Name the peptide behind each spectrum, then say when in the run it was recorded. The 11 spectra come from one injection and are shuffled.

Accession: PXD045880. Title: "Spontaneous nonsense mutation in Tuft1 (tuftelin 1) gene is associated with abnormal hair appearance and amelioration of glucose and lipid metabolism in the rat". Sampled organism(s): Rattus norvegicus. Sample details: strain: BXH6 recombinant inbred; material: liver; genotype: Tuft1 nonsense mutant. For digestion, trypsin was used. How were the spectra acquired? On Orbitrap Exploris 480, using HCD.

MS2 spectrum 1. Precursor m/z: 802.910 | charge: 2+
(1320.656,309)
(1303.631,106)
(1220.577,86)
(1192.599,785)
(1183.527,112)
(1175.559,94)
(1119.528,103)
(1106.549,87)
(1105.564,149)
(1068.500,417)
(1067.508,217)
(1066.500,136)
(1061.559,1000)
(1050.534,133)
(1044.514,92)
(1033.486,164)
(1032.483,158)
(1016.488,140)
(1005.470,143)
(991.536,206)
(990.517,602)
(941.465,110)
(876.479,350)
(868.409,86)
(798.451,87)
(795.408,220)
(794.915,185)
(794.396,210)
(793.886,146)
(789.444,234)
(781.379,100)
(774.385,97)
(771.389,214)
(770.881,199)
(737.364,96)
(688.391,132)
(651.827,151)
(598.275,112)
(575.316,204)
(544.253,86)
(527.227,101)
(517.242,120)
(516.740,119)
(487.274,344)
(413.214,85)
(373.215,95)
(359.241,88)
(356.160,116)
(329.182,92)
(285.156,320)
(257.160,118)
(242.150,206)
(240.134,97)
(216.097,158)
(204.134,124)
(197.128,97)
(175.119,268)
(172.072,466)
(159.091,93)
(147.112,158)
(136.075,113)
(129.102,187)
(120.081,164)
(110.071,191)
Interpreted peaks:
175.119: y1 +R
359.241: y3 +AL
575.316: y5 +SE
688.391: y6 +I
789.444: y7 +T
876.479: y8 +S
990.517: y9 +N
1061.559: y10 +A
1192.599: y11 +M
1320.656: y12 +Q
172.072: b2 +GN
285.156: b3 +I
413.214: b4 +Q
544.253: b5 +M
1303.631: y12-NH3
651.827: y12-H2O++
527.227: b5-NH3
257.160: a3
794.396: prec-NH3++
242.150: int. IQ
Peptide matches:
  GNIQMANSTISEALR | confident
Elution time: 69.6 minutes

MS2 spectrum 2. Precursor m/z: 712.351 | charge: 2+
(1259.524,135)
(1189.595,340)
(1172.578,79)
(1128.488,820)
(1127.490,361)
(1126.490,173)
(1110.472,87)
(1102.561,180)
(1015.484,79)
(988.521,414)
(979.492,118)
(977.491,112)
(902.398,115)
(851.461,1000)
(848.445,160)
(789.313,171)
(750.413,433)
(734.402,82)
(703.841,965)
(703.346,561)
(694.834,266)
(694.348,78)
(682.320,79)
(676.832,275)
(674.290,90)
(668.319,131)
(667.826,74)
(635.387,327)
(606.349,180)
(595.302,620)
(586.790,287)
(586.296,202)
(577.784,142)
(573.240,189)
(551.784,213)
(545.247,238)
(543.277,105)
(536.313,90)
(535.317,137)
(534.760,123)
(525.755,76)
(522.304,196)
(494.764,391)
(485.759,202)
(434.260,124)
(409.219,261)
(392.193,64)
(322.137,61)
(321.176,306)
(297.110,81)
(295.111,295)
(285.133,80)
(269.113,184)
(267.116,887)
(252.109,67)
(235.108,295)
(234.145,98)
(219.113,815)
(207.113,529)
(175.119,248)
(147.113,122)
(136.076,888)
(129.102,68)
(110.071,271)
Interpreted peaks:
175.119: y1 +R
409.219: y3 +SF
522.304: y4 +I
635.387: y5 +I
750.413: y6 +D
851.461: y7 +T
988.521: y8 +H
494.764: y8++
1102.561: y9 +N
551.784: y9++
1189.595: y10 +S
595.302: y10++
676.832: y11++ +Y
235.108: b2 +AY
322.137: b3 +S
573.240: b5 +NH
674.290: b6 +T
789.313: b7 +D
902.398: b8 +I
1015.484: b9 +I
392.193: y3-NH3
485.759: y8-H2O++
543.277: y9-NH3++
1172.578: y10-NH3
586.296: y10-H2O++
586.790: y10-NH3++
667.826: y11-H2O++
668.319: y11-NH3++
207.113: a2
545.247: a5
703.346: prec-H2O++
703.841: prec-NH3++
252.109: int. NH
110.071: imm. H
136.076: imm. Y
Peptide matches:
  AYSNHTDIISFR | confident
Apparently also in the isolation window: YMC(+45.99)ENQATISSK, 2+, precursor 710.80. Ions: y1 147.113, y2 234.145, b2 295.111, y3 321.176, y4 434.260, y6 606.349, y7 734.402, y8 848.445, y9 977.491, y10 1126.490
Elution time: 50.5 minutes

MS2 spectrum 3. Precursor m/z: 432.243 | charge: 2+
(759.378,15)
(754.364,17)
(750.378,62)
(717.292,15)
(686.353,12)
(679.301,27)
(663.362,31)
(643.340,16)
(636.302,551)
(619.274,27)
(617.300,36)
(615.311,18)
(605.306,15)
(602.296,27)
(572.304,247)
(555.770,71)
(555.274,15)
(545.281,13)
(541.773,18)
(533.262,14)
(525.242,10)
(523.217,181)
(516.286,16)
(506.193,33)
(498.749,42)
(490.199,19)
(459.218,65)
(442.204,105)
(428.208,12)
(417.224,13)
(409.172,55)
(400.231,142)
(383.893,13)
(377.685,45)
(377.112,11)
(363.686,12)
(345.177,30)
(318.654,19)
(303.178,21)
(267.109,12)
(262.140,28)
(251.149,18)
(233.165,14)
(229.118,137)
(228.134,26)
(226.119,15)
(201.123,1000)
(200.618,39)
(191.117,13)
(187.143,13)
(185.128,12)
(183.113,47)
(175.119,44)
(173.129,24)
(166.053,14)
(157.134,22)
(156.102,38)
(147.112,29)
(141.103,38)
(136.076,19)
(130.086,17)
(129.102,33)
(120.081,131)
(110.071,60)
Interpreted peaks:
175.119: y1 +R
303.178: y2 +Q
417.224: y3 +N
516.286: y4 +V
663.362: y5 +F
750.378: y6 +S
201.123: b2 +IS
183.113: b2-H2O
173.129: a2
120.081: imm. F
Peptide matches:
  ISFVNQR | confident
Elution time: 37.7 minutes

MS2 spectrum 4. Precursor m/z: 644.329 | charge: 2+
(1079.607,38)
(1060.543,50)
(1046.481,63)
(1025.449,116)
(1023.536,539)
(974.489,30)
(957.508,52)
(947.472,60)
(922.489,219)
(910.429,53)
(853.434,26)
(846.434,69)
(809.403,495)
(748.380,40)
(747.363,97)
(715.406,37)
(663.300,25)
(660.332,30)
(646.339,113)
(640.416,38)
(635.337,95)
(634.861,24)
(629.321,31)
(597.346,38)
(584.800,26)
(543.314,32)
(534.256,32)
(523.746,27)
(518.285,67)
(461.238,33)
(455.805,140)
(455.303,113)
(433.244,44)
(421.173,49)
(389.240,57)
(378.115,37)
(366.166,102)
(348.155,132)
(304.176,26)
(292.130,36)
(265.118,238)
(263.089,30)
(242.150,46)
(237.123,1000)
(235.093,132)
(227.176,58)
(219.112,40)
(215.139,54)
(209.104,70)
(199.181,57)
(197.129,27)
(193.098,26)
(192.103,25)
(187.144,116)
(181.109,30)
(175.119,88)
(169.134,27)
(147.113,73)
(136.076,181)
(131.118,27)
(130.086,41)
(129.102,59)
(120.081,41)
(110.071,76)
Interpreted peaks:
147.113: y1 +K
389.240: y3 +LE
518.285: y4 +E
646.339: y5 +Q
809.403: y6 +Y
922.489: y7 +I
1023.536: y8 +T
265.118: b2 +TY
366.166: b3 +T
129.102: y1-H2O
130.086: y1-NH3
584.800: y9-H2O++
348.155: b3-H2O
461.238: b4-H2O
237.123: a2
187.144: int. TI-CO
197.129: int. TI-H2O
215.139: int. TI
292.130: int. YQ
421.173: int. YQE
534.256: int. IYQE
136.076: imm. Y
Peptide matches:
  TYTIYQELEK | confident
Elution time: 64.8 minutes

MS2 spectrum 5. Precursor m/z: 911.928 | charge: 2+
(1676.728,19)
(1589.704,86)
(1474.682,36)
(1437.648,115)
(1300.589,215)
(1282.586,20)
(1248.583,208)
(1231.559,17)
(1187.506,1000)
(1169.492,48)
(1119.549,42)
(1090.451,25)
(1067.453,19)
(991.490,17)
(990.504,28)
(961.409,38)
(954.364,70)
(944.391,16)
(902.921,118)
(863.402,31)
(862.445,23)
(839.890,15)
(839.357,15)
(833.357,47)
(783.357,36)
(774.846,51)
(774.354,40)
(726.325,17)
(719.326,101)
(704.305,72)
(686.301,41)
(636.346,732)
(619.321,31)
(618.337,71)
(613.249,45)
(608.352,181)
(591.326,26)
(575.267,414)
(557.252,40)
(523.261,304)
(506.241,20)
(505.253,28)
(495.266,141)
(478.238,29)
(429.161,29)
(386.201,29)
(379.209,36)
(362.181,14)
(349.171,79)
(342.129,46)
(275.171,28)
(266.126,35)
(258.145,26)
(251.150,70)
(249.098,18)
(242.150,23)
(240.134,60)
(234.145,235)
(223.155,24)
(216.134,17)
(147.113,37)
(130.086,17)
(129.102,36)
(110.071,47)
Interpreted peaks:
147.113: y1 +K
234.145: y2 +S
349.171: y3 +D
575.267: y5 +PE
704.305: y6 +E
833.357: y7 +E
961.409: y8 +Q
1090.451: y9 +E
1187.506: y10 +P
1300.589: y11 +L
1437.648: y12 +H
719.326: y12++
783.357: y13++ +Q
258.145: b3 +GSI
386.201: b4 +Q
523.261: b5 +H
636.346: b6 +L
862.445: b8 +PE
990.504: b9 +Q
1119.549: b10 +E
1248.583: b11 +E
1474.682: b13 +PE
1589.704: b14 +D
1676.728: b15 +S
129.102: y1-H2O
130.086: y1-NH3
216.134: y2-H2O
557.252: y5-H2O
686.301: y6-H2O
944.391: y8-NH3
1169.492: y10-H2O
1282.586: y11-H2O
774.354: y13-H2O++
774.846: y13-NH3++
240.134: b3-H2O
505.253: b5-H2O
618.337: b6-H2O
619.321: b6-NH3
1231.559: b11-NH3
495.266: a5
608.352: a6
902.921: prec-H2O++
223.155: int. HL-CO
242.150: int. IQ
251.150: int. HL
266.126: int. QH
342.129: int. PED
379.209: int. IQH
429.161: int. PEDS
613.249: int. PEQEE
110.071: imm. H
Peptide matches:
  GSIQHLPEQEEPEDSK | confident
Elution time: 32.6 minutes

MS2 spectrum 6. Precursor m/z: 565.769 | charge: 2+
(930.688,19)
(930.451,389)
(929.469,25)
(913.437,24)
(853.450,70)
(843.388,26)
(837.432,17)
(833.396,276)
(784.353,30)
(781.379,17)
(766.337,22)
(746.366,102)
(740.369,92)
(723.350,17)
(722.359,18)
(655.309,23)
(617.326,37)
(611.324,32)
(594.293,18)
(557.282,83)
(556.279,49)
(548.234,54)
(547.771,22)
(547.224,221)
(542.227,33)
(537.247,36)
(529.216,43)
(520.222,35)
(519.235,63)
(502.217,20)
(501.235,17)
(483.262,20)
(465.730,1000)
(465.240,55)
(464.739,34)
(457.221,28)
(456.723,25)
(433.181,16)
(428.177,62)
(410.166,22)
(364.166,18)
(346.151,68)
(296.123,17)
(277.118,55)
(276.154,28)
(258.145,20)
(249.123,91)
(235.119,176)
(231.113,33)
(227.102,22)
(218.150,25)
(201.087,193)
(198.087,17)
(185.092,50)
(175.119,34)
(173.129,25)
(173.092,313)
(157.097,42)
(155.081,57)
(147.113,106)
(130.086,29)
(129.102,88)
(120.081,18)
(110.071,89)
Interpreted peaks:
147.113: y1 +K
276.154: y2 +E
617.326: y5 +NNL
746.366: y6 +E
833.396: y7 +S
930.451: y8 +P
465.730: y8++
201.087: b2 +AE
129.102: y1-H2O
130.086: y1-NH3
258.145: y2-H2O
456.723: y8-H2O++
457.221: y8-NH3++
173.092: a2
157.097: int. PS-CO
185.092: int. PS
227.102: int. EP
428.177: int. PSEN
655.309: int. PSENNL
Peptide matches:
  AEPSENNLEK | confident
Elution time: 22.9 minutes

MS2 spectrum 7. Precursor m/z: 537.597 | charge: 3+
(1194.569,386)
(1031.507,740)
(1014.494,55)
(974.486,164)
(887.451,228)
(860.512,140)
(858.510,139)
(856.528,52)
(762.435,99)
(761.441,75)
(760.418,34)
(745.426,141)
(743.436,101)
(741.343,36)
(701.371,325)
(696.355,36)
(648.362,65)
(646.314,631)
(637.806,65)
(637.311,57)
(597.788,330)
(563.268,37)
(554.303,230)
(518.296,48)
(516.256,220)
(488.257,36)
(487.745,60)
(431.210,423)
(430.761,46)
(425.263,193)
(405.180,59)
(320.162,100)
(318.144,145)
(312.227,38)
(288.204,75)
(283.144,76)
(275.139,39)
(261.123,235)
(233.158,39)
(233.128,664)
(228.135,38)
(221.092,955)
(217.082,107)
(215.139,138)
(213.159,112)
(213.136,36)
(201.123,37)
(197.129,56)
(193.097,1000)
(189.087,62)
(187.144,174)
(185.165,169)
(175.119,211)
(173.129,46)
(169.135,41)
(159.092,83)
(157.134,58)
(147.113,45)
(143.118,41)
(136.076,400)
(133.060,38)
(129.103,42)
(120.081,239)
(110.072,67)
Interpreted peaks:
175.119: y1 +R
288.204: y2 +I
425.263: y3 +H
213.136: y3++
554.303: y4 +E
701.371: y5 +F
887.451: y6 +W
974.486: y7 +S
487.745: y7++
1031.507: y8 +G
516.256: y8++
1194.569: y9 +Y
597.788: y9++
646.314: y10++ +P
431.210: y10+++
221.092: b2 +GY
320.162: b3 +V
637.311: y10-H2O++
637.806: y10-NH3++
193.097: a2
169.135: int. VP-CO
197.129: int. VP
233.128: int. PY-CO
261.123: int. PY
318.144: int. PYG
405.180: int. PYGS
110.072: imm. H
120.081: imm. F
136.076: imm. Y
159.092: imm. W
Peptide matches:
  GYVPYGSWFEHIR | confident
Elution time: 83.5 minutes

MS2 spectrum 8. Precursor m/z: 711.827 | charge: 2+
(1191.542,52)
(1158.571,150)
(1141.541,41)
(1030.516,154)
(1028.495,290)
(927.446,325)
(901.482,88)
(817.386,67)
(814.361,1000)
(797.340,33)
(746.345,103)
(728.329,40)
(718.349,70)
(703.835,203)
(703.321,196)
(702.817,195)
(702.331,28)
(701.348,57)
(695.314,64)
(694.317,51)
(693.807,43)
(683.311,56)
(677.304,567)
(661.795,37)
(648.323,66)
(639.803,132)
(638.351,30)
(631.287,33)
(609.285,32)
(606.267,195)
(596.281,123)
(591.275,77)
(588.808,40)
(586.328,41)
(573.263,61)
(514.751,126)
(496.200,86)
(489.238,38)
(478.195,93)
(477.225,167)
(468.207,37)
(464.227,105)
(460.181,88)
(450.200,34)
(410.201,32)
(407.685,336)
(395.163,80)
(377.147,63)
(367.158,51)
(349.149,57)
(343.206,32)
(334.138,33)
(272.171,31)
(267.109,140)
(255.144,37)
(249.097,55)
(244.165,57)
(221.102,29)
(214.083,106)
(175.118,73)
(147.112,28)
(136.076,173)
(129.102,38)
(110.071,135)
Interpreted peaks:
175.118: y1 +R
477.225: y4 +GNM
606.267: y5 +E
677.304: y6 +A
814.361: y7 +H
407.685: y7++
927.446: y8 +I
464.227: y8++
1028.495: y9 +T
514.751: y9++
1191.542: y10 +Y
596.281: y10++
639.803: y11++ +S
683.311: y12++ +S
496.200: b5
609.285: b6 +I
746.345: b7 +H
817.386: b8 +A
797.340: y7-NH3
631.287: y11-NH3++
214.083: b3-H2O
377.147: b4-H2O
478.195: b5-H2O
591.275: b6-H2O
728.329: b7-H2O
468.207: a5
718.349: a7
702.817: prec-H2O++
703.321: prec-NH3++
110.071: imm. H
136.076: imm. Y
Peptide matches:
  GSSYTIHAEGNMR | confident
Elution time: 29.5 minutes

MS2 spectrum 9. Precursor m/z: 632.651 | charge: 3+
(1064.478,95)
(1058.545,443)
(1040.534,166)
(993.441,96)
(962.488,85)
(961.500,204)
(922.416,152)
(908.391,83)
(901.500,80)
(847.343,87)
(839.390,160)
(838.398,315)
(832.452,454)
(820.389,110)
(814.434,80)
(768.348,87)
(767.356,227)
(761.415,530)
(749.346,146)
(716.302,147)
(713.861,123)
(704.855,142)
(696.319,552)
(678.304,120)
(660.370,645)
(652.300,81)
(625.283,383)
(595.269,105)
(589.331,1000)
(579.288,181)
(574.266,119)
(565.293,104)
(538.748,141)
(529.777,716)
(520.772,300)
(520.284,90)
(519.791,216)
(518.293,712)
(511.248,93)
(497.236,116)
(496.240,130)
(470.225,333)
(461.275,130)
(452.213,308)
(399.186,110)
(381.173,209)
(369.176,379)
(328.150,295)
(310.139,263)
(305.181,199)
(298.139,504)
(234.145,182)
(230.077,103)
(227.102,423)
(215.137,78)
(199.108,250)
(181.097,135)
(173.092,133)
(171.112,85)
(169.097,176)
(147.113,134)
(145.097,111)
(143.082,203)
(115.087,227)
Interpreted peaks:
147.113: y1 +K
234.145: y2 +S
305.181: y3 +A
461.275: y5 +GV
518.293: y6 +G
589.331: y7 +A
660.370: y8 +A
761.415: y9 +T
832.452: y10 +A
961.500: y11 +E
1058.545: y12 +P
529.777: y12++
565.293: y13++ +A
713.861: y16++ +PAE
143.082: b2 +AA
470.225: b5 +PTE
767.356: b8 +PAE
838.398: b9 +A
1064.478: b11 +PE
814.434: y10-H2O
1040.534: y12-H2O
520.772: y12-H2O++
704.855: y16-H2O++
452.213: b5-H2O
749.346: b8-H2O
820.389: b9-H2O
115.087: a2
145.097: int. AT-CO
169.097: int. AP
171.112: int. VA
173.092: int. AT
181.097: int. PT-H2O
199.108: int. PT
227.102: int. EP
298.139: int. EPA
310.139: int. PTE-H2O
328.150: int. PTE
369.176: int. PAEA
399.186: int. APTE
496.240: int. PTEPA
595.269: int. PAEAPE
625.283: int. PTEPAE
Peptide matches:
  AAPTEPAEAPEATAAGGVASK | confident
Elution time: 44.4 minutes

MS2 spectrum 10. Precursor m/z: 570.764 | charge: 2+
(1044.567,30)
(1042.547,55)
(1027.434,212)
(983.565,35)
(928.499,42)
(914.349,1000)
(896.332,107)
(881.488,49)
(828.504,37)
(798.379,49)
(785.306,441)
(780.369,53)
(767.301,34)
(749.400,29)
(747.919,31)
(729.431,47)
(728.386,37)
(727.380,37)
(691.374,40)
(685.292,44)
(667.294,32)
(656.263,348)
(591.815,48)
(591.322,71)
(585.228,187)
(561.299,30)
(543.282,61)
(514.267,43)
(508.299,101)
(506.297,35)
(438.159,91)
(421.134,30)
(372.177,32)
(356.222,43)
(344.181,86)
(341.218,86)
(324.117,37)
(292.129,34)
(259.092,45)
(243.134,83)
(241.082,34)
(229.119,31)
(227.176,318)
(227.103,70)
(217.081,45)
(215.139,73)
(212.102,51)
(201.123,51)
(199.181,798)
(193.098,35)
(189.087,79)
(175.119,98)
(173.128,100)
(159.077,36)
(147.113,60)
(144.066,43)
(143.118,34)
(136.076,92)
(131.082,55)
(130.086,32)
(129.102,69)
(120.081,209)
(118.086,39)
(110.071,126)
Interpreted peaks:
175.119: y1 +R
324.117: y2 +C(+45.99)
438.159: y3 +N
585.228: y4 +F
656.263: y5 +A
785.306: y6 +E
914.349: y7 +E
1027.434: y8 +L
227.176: b2 +LL
356.222: b3 +E
421.134: y3-NH3
767.301: y6-H2O
896.332: y7-H2O
199.181: a2
215.139: int. LE-CO
241.082: int. EE-H2O
243.134: int. LE
259.092: int. EE
372.177: int. LEE
120.081: imm. F
Peptide matches:
  LLEEAFNC(+45.99)R | confident
Elution time: 77.2 minutes

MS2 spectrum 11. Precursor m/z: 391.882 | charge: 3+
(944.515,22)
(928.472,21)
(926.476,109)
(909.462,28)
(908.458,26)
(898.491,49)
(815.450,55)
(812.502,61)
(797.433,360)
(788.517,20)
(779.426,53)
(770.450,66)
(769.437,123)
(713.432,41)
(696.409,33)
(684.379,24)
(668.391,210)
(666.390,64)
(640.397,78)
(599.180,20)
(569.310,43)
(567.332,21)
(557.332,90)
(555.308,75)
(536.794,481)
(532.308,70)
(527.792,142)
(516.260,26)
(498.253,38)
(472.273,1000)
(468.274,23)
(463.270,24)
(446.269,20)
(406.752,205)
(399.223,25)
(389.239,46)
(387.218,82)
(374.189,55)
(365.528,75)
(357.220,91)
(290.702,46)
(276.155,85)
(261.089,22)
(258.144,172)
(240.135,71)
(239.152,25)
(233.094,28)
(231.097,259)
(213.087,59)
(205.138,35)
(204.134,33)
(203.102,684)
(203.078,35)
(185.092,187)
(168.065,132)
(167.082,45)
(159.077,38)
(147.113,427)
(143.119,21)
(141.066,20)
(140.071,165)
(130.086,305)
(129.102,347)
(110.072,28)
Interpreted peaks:
147.113: y1 +K
276.155: y2 +E
389.239: y3 +L
557.332: y5 +PA
713.432: y6 +R
357.220: y6++
812.502: y7 +V
406.752: y7++
472.273: y8++ +M
536.794: y9++ +E
231.097: b2 +TE
898.491: b8
129.102: y1-H2O
130.086: y1-NH3
258.144: y2-H2O
696.409: y6-NH3
463.270: y8-H2O++
527.792: y9-H2O++
213.087: b2-H2O
203.102: a2
233.094: int. EM-CO
261.089: int. EM
387.218: int. MVR
516.260: int. EMVR
Peptide matches:
  TEMVRPALEK | confident
Elution time: 31.9 minutes